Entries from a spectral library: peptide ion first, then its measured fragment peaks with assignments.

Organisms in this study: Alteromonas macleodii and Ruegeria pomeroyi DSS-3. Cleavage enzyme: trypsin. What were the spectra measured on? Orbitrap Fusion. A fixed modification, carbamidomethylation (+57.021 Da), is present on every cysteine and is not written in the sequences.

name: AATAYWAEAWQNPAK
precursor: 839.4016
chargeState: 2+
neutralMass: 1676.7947
# m/z (Th)	abundance	assignment
159.091	0.438	immonium W
171.113	0.185
173.091	0.197	internal-AT
175.119	0.159
199.107	0.142
218.149	0.158	y2
226.118	1.000	b3-H2O
227.102	0.144
235.107	0.179	internal-AY
244.128	0.472	b3
260.196	0.173
269.160	0.172
297.155	0.772	b4-H2O
306.144	0.177
315.165	0.264	b4
315.202	0.781	y3
350.148	0.144	internal-YW
362.170	0.168
389.183	0.166
407.192	0.147	internal-ATAY
412.219	0.218	y4-NH3
429.244	0.601	y4
458.202	0.197	internal-WAEA
460.219	0.155	b5-H2O
540.280	0.227	y5-NH3
557.306	0.261	y5
646.302	0.165	b6-H2O
664.310	0.158	b6
743.383	0.325	y6
814.421	0.443	y7
942.509	0.436
943.480	0.552
944.461	0.303
1014.497	0.686	y9
1016.559	0.728
1087.594	0.316
1200.576	0.704	y10
1250.647	0.286
1363.633	0.374
1365.666	0.187
$$$$
Assignment confidence: very high, 99%